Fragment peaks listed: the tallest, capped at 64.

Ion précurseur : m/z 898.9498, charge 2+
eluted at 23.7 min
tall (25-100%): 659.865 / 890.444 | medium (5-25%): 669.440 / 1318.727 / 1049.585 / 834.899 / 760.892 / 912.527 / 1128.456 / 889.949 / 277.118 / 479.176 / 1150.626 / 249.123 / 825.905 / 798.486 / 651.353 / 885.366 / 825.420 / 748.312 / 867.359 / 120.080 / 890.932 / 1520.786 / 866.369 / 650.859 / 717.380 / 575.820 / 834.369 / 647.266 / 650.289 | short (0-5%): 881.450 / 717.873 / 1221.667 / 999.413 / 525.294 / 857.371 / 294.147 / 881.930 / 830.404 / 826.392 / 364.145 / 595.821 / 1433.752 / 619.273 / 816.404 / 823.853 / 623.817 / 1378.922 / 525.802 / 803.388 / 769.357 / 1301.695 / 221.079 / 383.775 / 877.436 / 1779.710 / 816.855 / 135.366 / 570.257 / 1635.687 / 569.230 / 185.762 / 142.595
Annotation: 669.44 is y6, 798.49 is y7 +E, 912.53 is y8 +N, 1049.59 is y9 +H, 525.29 is y9^2+, 1150.63 is y10 +T, 575.82 is y10^2+, 1221.67 is y11 +A, 1318.73 is y12 +P, 659.87 is y12^2+, 1433.75 is y13 +D, 717.38 is y13^2+, 1520.79 is y14 +S, 760.89 is y14^2+, 825.42 is y15^2+ +E, 277.12 is b2 +FE, 364.15 is b3 +S, 479.18 is b4 +D, 647.27 is b6 +PA, 748.31 is b7 +T, 885.37 is b8 +H, 999.41 is b9 +N, 1128.46 is b10 +E, 769.36 is b14^2+, 825.91 is b15^2+ +L, 1301.70 is y12-17, 650.86 is y12-18^2+, 651.35 is y12-17^2+, 816.40 is y15-18^2+, 867.36 is b8-18, 249.12 is a2, 619.27 is a6, 889.95 is prec-18^2+, 890.44 is prec-17^2+, 650.29 is PATHNE internal, 120.08 is imm. F
Proposed peptide: FESDPATHNEPGVRLK [confident, 99%]
Chemical formula: C78H121N23O26
Mass error: -0.1 ppm
Explained intensity: 81%
Bonds covered: 12 of 15
Protein's organism: Homo sapiens
Order not fixed by the main ion series: P11-R14

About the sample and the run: The sample analysed here came from Homo sapiens. The proteins had been digested by trypsin. Ions fragmented via HCD.